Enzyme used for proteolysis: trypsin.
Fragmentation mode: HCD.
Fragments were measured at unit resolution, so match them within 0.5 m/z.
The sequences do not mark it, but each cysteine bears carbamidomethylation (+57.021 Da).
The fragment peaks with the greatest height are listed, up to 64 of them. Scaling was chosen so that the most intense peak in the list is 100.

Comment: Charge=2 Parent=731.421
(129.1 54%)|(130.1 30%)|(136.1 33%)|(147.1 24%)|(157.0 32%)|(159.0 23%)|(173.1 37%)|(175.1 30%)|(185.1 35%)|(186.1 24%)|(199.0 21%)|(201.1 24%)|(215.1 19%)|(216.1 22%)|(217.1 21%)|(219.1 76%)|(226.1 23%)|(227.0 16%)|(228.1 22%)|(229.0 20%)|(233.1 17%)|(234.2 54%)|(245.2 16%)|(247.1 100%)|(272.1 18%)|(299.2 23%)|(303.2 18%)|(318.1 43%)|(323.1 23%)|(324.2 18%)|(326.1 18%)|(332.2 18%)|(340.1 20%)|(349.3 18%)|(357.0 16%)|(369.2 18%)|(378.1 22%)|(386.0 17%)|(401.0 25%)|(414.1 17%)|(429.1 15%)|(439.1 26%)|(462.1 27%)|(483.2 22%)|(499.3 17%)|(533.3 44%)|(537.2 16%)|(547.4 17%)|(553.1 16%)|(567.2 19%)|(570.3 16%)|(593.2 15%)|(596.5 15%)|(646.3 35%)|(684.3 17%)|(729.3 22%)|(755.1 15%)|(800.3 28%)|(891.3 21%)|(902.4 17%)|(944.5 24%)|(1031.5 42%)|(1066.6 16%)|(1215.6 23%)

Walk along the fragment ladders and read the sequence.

Precursor m/z 731.421 at 2+ works out to 1460.827 Da neutral mass.

y ladder, starting at 19.018 for water plus a proton, read from the C-terminus:
y1 147.1: +128.1 = K/Q
y2 234.2: +87.1 = S
y3 349.3: +115.1 = D
y4 462.1: +112.8 = L/I
y5 533.3: +71.2 = A
y6 646.3: +113.0 = L/I
y? 944.5: +298.2 = a stretch that the mass alone does not identify
y? 1031.5: +87.0 = S
y? 1215.6: +184.1 = a gap that could be A + L/I, or P + S
Beyond the last y ion, up to the whole peptide (MH+): 246.2 = a gap that could be D + M, or F + V, or M(+15.99) + V

We read the b series from the N-terminus, starting from a proton (1.007):
b2 247.1: +246.1 = a gap that could be D + M, or F + V, or M(+15.99) + V
b3 318.1: +71.0 = A

Between the cleavages of b 318.1 and y 1031.5, by the precursor mass: 113.2 = L/I

Partial sequence: <gap 246.1>ALS<gap 298.2>LALDS(K/Q). Any L could be I.

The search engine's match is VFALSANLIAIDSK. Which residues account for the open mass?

VF weighs 246.137, for the gap of 246.1.
ANL weighs 298.164, for the gap of 298.2.
Total: 1460.824 Da calculated, 1460.827 Da from the precursor.

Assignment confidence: 99%
Fragment matches:
* 129.1 = y1-H2O
* 147.1 = y1
* 216.1 = y2-H2O
* 219.1 = a2
* 234.2 = y2
* 247.1 = b2
* 318.1 = b3
* 349.3 = y3
* 462.1 = y4
* 533.3 = y5
* 646.3 = y6
* 944.5 = y9
* 1031.5 = y10
* 1215.6 = y12